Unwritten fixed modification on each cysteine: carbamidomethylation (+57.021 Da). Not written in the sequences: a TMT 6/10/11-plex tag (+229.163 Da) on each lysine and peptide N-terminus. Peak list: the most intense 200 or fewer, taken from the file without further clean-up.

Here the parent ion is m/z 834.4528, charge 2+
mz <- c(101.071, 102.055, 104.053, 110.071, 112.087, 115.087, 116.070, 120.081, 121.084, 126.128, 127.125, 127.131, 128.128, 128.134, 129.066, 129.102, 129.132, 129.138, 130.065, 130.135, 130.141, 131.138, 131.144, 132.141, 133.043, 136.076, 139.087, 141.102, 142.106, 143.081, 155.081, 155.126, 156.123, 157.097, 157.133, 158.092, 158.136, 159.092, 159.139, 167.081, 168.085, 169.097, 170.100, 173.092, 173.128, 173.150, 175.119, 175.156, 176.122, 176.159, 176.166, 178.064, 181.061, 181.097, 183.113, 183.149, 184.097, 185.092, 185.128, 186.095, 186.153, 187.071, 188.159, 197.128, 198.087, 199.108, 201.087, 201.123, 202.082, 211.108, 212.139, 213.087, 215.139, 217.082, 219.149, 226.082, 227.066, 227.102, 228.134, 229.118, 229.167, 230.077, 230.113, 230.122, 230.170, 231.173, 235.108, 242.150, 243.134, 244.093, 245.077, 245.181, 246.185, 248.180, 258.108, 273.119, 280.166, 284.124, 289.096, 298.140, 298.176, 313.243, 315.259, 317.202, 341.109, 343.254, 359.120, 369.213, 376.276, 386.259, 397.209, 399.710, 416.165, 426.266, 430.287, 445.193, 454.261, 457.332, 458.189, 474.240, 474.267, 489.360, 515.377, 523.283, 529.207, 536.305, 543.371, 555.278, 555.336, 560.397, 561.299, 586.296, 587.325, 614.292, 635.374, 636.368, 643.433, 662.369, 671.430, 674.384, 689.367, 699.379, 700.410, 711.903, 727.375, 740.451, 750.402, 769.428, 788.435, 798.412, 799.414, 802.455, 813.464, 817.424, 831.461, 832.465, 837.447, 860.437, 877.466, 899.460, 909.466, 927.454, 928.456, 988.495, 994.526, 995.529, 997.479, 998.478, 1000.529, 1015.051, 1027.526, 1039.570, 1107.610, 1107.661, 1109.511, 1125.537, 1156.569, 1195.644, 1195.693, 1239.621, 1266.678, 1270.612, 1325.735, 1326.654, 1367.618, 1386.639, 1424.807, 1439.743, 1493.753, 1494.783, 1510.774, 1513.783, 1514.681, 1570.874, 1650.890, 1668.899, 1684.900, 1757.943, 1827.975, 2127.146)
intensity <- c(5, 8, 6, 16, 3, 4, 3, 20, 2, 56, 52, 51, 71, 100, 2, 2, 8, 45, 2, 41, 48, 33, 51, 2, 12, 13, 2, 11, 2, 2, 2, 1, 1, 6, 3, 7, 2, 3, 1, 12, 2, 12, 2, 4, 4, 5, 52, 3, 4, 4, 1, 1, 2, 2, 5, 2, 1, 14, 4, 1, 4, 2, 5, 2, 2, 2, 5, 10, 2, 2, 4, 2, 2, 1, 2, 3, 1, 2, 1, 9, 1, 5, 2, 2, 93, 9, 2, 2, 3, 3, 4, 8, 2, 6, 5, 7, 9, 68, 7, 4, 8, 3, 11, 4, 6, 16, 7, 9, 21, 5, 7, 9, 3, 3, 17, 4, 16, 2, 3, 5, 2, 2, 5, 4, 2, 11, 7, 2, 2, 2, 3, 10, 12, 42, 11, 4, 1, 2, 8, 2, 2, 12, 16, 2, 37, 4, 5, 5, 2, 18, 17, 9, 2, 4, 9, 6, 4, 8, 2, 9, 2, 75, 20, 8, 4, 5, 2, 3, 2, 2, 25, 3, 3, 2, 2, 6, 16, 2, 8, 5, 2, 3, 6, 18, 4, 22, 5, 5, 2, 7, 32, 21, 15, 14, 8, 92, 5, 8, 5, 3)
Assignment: LSIQCYLSALDR
Confidence in the match: fairly confident, 90%
Modifications: only the fixed ones
Theoretical neutral mass: 1666.8915 Da
Precursor mass error: -0.3 ppm
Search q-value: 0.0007
Source protein: Hydroxymethylglutaryl-CoA synthase, cytoplasmic (HMGCS1, Q01581)
Neutral mass: 1666.891 Da
Order not fixed by the main ion series: A9-D11
Marked peaks: 101.071: imm(Q), 112.087: imm(R-NH3), 126.128: tag reporter, 127.125: tag reporter, 127.131: tag reporter, 128.128: tag reporter, 128.134: tag reporter, 129.132: tag reporter, 129.138: tag reporter, 130.135: tag reporter, 130.141: tag reporter, 131.138: tag reporter, 131.144: tag reporter, 132.141: tag reporter 13C, 133.043: imm(C(cam)), 136.076: imm(Y), 158.092: y1-NH3+, 175.119: y1+, 176.122: y1+ 13C, 230.170: intact tag, 231.173: intact tag 13C, 273.119: y2-NH3+, 315.259: a1+, 343.254: b1+, 430.287: b2+, 474.267: y4+, 515.377: a3+, 543.371: b3+, 561.299: y5+, 643.433: a4+, 671.430: b4+, 674.384: y6+, 831.461: b5+, 832.465: b5+ 13C, 837.447: y7+, 994.526: b6+, 995.529: b6+ 13C, 997.479: y8+, 1107.610: b7+, 1125.537: y9+

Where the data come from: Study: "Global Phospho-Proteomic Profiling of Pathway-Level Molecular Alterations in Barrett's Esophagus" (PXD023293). Taxon: Homo sapiens. Protease for the digest: trypsin. Acquisition was done on Q Exactive HF-X. Fragment peaks have been charge-reduced to 1+ wherever their charge could be determined.